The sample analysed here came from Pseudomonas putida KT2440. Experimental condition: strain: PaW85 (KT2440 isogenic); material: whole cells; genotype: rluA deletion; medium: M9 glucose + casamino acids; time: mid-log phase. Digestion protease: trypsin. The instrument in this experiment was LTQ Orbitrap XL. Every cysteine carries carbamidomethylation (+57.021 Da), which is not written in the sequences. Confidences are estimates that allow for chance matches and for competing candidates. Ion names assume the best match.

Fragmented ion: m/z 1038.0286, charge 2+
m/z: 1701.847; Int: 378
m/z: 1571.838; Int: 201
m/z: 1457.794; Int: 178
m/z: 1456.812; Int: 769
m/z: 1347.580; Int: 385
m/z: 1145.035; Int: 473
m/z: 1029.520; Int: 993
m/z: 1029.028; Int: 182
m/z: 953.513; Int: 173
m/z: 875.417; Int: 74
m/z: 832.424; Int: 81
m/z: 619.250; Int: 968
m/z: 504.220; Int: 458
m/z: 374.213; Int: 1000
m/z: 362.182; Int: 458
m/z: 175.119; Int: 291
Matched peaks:
y1 +R 175.119
y3 +AQ 374.213
y13 1456.812
y14 +D 1571.838
b4 504.220
b5 +D 619.250
b15 1701.847
precursor-H2O^2 1029.028
precursor-NH3^2 1029.520
Peptide call: MRTDDLSLLLNSLNDAQR (weak, 60%)
Measured neutral mass: 2074.043 Da